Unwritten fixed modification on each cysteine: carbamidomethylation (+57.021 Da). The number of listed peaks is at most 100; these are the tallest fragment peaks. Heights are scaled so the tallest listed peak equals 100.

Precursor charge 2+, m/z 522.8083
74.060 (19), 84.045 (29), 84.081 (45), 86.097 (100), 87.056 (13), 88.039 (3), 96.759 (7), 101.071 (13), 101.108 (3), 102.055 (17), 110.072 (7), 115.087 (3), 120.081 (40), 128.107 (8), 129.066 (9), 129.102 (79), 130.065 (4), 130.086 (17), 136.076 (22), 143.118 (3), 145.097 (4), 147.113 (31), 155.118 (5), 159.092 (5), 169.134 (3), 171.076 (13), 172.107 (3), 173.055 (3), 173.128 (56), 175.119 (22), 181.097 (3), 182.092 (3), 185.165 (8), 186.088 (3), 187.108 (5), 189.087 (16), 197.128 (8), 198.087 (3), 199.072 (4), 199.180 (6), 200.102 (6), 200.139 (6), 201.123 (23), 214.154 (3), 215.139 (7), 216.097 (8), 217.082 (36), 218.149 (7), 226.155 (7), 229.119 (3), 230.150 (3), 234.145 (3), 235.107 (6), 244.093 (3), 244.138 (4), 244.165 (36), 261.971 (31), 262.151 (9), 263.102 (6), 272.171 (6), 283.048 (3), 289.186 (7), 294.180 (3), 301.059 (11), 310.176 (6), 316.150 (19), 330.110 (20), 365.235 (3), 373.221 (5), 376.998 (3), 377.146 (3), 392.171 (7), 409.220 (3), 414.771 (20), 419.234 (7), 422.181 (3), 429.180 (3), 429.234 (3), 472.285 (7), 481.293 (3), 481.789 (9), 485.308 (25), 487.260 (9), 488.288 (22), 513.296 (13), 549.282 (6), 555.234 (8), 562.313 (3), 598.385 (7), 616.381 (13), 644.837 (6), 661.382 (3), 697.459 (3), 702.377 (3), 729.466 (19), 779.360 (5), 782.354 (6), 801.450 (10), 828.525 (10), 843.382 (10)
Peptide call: TDVLKPFPK 99%
Modifications: none
Theoretical neutral mass: 1043.6015 Da
Error: +0.5 ppm
Cleavages seen: 7 of 8
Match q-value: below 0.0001
Annotated peaks:
immonium L/I: 86.097
y1-H2O: 129.102
immonium K-NH3: 84.081
immonium F: 120.081
y2: 244.165
b2: 217.082
y1: 147.113
y4: 488.288
y7^2+: 414.771
a1: 74.060
b3: 316.150
y6: 729.466
y1-NH3: 130.086
a2: 189.087
y5: 616.381
b7: 801.450
y8^2+: 472.285
y2-H2O: 226.155
y3-H2O: 373.221
b2-H2O: 199.072
y6^2+: 365.235
b4: 429.234
immonium K: 101.108
immonium D: 88.039

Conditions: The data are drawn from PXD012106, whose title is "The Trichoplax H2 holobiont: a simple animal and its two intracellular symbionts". The sample was prepared from Trichoplax sp. H2. The proteins underwent trypsin digestion. Acquisition details: instrument Q Exactive, fragmentation HCD.